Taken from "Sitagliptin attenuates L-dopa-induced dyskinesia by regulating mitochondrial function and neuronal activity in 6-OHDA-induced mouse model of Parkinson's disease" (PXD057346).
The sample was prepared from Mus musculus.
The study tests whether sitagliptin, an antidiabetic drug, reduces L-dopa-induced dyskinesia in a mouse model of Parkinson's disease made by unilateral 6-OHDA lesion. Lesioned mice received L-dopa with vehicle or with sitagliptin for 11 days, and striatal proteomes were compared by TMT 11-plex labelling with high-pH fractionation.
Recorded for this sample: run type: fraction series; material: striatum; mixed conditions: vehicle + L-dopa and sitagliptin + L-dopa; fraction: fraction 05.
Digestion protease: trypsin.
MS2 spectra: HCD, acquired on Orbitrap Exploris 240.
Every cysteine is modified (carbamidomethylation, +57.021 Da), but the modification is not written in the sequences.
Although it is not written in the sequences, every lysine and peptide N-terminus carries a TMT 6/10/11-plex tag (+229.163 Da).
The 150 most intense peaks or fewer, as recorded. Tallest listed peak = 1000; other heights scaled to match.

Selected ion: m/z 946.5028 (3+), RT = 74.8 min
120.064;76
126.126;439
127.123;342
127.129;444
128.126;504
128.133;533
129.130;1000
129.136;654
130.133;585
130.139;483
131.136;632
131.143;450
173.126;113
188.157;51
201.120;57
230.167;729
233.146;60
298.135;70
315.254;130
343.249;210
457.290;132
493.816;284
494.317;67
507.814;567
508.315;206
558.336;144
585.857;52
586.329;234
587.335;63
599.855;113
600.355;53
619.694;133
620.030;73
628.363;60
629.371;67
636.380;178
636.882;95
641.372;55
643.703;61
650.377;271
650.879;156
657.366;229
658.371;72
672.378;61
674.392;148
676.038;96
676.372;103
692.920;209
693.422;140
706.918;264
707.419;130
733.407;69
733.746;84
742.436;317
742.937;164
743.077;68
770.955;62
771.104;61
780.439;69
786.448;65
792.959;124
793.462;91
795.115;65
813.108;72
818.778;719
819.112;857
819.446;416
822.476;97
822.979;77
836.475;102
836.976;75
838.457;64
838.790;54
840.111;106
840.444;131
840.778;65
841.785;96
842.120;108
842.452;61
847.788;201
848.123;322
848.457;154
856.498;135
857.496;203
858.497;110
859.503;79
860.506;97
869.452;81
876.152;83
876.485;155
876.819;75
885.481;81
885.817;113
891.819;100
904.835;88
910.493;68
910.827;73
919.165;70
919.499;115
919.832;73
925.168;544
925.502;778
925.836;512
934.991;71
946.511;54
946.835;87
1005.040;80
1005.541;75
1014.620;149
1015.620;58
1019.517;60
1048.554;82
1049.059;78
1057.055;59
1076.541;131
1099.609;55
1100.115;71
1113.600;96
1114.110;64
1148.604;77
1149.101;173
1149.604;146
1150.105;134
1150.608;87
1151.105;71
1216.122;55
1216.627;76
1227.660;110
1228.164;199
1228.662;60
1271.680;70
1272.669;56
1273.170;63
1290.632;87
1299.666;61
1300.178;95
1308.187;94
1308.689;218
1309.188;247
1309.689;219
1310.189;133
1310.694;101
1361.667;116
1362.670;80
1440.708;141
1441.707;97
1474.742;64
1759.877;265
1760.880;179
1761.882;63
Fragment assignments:
120.064,y1
126.126,tag reporter
127.123,tag reporter
127.129,tag reporter
128.126,tag reporter
128.133,tag reporter
129.130,tag reporter
129.136,tag reporter
130.133,tag reporter
130.139,tag reporter
131.136,tag reporter
131.143,tag reporter
230.167,tag ion
233.146,y2
315.254,a1
343.249,b1
457.290,b2
507.814,b5(2+)
508.315,b5(2+) M+1
558.336,a3
586.329,b3
587.335,b3 M+1
599.855,b7(2+)
600.355,b7(2+) M+1
629.371,a4
641.372,b8-H2O(2+)
650.377,b8(2+)
650.879,b8(2+) M+1
657.366,b4
658.371,b4 M+1
672.378,NEAK internal
706.918,b9(2+)
707.419,b9(2+) M+1
742.436,b10(2+)
742.937,b10(2+) M+1
792.959,b11(2+)
793.462,b11(2+) M+1
836.475,b12(2+)
836.976,b12(2+) M+1
925.168,p-CH4SO(3+)
925.502,p-CH4SO(3+) M+1
925.836,p-CH4SO(3+) M+2
1014.620,b5
1015.620,b5 M+1
1019.517,y9
1290.632,y12-CH4SO
1361.667,y13-CH4SO
1362.670,y13-CH4SO M+1
1474.742,y14-CH4SO
1759.877,y17-CH4SO
1760.880,y17-CH4SO M+1
1761.882,y17-CH4SO M+2
Best hit: LNEAKPSTIATSM[+15.9949]RDSLIDSLT (confident, 99%)
Monoisotopic mass: 2836.5258 Da
Precursor mass error: -13.8 ppm
Share of listed intensity explained: 54%
Bonds covered: 14 of 21
Precursor neutral mass: 2836.487 Da
Stretches of unproven order: P6-S7, R14-S20